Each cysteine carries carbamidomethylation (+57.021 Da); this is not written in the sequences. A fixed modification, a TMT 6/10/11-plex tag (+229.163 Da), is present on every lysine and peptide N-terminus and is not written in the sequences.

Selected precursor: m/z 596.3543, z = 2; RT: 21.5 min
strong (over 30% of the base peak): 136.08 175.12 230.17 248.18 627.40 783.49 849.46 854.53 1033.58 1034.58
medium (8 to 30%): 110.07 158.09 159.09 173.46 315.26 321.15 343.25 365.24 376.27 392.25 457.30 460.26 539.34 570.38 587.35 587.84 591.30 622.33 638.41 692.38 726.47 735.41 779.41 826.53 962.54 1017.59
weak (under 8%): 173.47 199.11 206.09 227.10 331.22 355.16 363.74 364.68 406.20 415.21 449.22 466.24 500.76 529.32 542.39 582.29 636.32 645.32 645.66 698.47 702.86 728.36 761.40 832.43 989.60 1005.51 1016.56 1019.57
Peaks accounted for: immonium Y = 136.08; y1-17 = 158.09; y1 = 175.12; whole tag = 230.17; a1 = 315.26; y2-17 = 321.15; b1 = 343.25; y4-17 = 449.22; b2 = 457.30; y4 = 466.24; a3 = 542.39; b3 = 570.38; precursor-18^2 = 587.35; precursor-17^2 = 587.84; y6 = 622.33; b4 = 627.40; a5 = 698.47; b5 = 726.47; y7 = 735.41; b6 = 783.49; a7 = 826.53; y8-17 = 832.43; y8 = 849.46; b7 = 854.53; a8 = 989.60; b8 = 1017.59
Putative IDs:
#1 INLGVGAYR	99%
Modifications: only the fixed ones; Calculated monoisotopic mass: 1190.6974 Da; Intensity explained: 54%; Bonds covered: 8 of 8; Taxon: Chaetomium thermophilum; Residues the ladder does not order: none

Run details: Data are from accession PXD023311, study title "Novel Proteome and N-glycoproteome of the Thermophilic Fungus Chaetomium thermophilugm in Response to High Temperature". The sample was sourced from Thermochaetoides thermophila. Recorded for this sample: strain: CGMCC 3.17990; material: mycelium; medium: CCM medium; time: 3 days growth; temperature: 30, 50 and 55 °C mixed in one TMT set; fraction: 15. The proteins had been digested by trypsin. Acquisition: HCD on Q Exactive Plus.